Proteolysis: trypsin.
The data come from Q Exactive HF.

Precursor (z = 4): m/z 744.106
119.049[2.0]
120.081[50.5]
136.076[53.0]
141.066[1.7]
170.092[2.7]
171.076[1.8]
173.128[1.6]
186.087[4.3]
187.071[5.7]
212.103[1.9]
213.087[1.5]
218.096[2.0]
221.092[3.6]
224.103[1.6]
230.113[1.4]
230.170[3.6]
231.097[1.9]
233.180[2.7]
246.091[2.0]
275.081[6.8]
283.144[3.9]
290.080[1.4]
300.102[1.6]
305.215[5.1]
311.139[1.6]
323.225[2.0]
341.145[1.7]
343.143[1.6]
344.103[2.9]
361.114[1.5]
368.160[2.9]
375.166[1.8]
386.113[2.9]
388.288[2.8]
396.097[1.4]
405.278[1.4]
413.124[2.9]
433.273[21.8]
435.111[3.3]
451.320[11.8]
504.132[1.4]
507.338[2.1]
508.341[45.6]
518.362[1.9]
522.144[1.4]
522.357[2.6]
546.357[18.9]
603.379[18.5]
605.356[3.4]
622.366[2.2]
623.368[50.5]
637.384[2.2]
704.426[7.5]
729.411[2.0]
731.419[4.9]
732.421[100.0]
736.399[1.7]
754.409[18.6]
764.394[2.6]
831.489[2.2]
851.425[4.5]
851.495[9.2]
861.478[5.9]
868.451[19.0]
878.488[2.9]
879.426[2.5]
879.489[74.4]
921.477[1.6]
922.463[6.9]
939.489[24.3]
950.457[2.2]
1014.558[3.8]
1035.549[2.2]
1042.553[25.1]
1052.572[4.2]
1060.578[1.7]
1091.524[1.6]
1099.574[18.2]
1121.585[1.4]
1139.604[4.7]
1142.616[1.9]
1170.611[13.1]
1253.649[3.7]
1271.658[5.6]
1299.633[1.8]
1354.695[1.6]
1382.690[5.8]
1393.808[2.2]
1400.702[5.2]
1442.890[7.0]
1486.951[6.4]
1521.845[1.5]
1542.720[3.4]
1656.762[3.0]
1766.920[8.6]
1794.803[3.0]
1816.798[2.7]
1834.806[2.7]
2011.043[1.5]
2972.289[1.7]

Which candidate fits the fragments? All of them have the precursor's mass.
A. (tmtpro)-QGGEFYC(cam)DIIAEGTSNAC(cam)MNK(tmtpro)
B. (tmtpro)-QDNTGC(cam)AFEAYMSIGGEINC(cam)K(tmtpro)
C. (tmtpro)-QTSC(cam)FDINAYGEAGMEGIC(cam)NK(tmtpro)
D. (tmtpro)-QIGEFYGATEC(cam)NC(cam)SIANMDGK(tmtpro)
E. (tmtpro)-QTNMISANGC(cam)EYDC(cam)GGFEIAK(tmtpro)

Select D ((tmtpro)-QIGEFYGATEC(cam)NC(cam)SIANMDGK(tmtpro)). Matches (b and y ions) = 2 for A, 2 for B, 2 for C, 20 for D and 3 for E.

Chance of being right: 99%
Fragment annotation:
- 732.421: b(4)
- 879.489: b(5)
- 136.076: Y immonium
- 623.368: y(3)
- 120.081: F immonium
- 508.341: y(2)
- 1042.553: b(6)
- 939.489: y(6)
- 433.273: b(1)
- 868.451: y(5)
- 546.357: b(2)
- 754.409: y(4)
- 603.379: b(3)
- 1099.574: b(7)
- 1170.611: b(8)
- 451.320: y(1)
- 851.495: a(5)
- 704.426: a(4)
- 922.463: y(6)-NH3
- 275.081: internal C(cam)N
- 861.478: b(5)-H2O
- 1382.690: b(10)-H2O
- 187.071: internal GE
- 1271.658: b(9)
- 1400.702: b(10)
- 305.215: cleaved tag
- 1139.604: y(8)
- 851.425: y(5)-NH3
- 186.087: internal AN
- 1052.572: y(7)
- 283.144: internal FY-CO
- 1014.558: a(6)
- 1253.649: b(9)-H2O
- 221.092: internal YG
- 1542.720: b(11)-H2O
- 605.356: y(3)-H2O
- 435.111: internal C(cam)NC(cam)
- 1656.762: b(12)-H2O
- 368.160: internal FYG
- 1816.798: b(13)-H2O
- 1834.806: b(13)
- 1035.549: y(7)-NH3
- 246.091: internal NM
- 218.096: internal NM-CO
- 212.103: internal GAT-H2O
- 1142.616: a(8)
- 518.362: a(2)
- 231.097: internal TE
- 1299.633: y(9)
- 736.399: y(4)-H2O
- 311.139: internal FY
- 921.477: y(6)-H2O
- 213.087: internal TE-H2O
- 405.278: a(1)
- 230.113: internal GAT
- 522.144: internal C(cam)NC(cam)S
- 1121.585: y(8)-H2O
- 290.080: internal EC(cam)